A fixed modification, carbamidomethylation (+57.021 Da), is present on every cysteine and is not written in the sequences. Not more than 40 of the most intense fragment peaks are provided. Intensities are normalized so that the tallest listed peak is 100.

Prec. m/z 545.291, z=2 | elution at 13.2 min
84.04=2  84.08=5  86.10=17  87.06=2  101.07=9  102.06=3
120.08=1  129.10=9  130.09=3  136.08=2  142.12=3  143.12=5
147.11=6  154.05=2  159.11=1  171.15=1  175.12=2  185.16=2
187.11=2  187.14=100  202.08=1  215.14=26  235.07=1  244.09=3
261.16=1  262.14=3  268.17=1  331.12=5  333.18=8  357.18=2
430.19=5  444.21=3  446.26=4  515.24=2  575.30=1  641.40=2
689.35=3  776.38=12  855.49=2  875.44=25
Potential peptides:
1. TIVSNEIADK, 0.99
PTMs: none; Elemental formula: C46H80N12O18; Calculated monoisotopic mass: 1088.5714 Da; Matched intensity: 87%; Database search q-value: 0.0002; Protein's organism: Acetivibrio thermocellus; Residues whose order the peaks leave open: T1-I2
Assigned peaks:
147.11: y1
262.14: y2
333.18: y3
446.26: y4
575.30: y5
689.35: y6
776.38: y7
875.44: y8
215.14: b2
129.10: y1-H2O
130.09: y1-NH3
187.14: a2
159.11: VS-CO internal
187.11: VS internal
202.08: SN internal
244.09: NE internal
331.12: SNE internal
357.18: NEI internal
430.19: VSNE internal
444.21: SNEI internal
84.04: immonium E-H2O
84.08: immonium K-NH3
86.10: immonium L/I
87.06: immonium N
102.06: immonium E

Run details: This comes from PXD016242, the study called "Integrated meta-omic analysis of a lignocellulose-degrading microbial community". Experimental condition: organism: SEM1b microbial consortium (Ruminiclostridium thermocellum, Coprothermobacter proteolyticus, Methanothermobacter thermautotrophicus and others); material: cells from culture; medium: spruce cellulose medium; time: 18 h. For digestion, trypsin was used. The fragmentation method was HCD, and the measurements were made on Q Exactive.